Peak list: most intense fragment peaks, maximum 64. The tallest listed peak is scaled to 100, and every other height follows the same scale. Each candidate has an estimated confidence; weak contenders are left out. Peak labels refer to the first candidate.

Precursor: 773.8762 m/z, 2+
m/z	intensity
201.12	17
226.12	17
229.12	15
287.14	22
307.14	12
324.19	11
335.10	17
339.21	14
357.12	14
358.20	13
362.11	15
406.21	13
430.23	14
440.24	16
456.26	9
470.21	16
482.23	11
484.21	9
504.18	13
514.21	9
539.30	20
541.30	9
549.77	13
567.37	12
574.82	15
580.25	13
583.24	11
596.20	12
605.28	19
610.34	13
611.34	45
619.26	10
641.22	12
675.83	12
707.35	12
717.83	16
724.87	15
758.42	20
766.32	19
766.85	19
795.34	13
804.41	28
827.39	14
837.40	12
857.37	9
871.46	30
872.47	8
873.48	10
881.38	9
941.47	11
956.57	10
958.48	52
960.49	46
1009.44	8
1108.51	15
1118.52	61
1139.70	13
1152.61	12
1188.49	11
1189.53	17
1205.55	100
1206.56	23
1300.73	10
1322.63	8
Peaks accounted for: 440.24 y3 +QHR, 539.30 y4 +V, 610.34 y5 +A, 871.46 y7 +NF, 958.48 y8 +S, 1118.52 y9 +C(+57.02), 1205.55 y10 +S, 229.12 b2 +DL, 707.35 y12-H2O++, 324.19 b3-H2O, 201.12 a2, 335.10 internal-SC(+57.02)S
Peptide call: DLLSC(+57.02)SNFAVQHR - 99%
Modifications: carbamidomethylation on C5
Monoisotopic mass: 1545.7358 Da
Error: +1.3 ppm
Matched intensity: 32%
Bonds covered: 8 of 12
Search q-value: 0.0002
Protein's organism: Mus musculus
Neutral mass: 1545.738 Da

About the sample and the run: Species sampled: Mus musculus. The sample: material: sperm from caudal epididymis; time: 8 weeks old; multiplexed genotypes: Tmem232 knockout and wild type. The digestion used trypsin. The peptides were measured on timsTOF Pro. Fragments with a clear isotope pattern were recalculated as singly charged ions.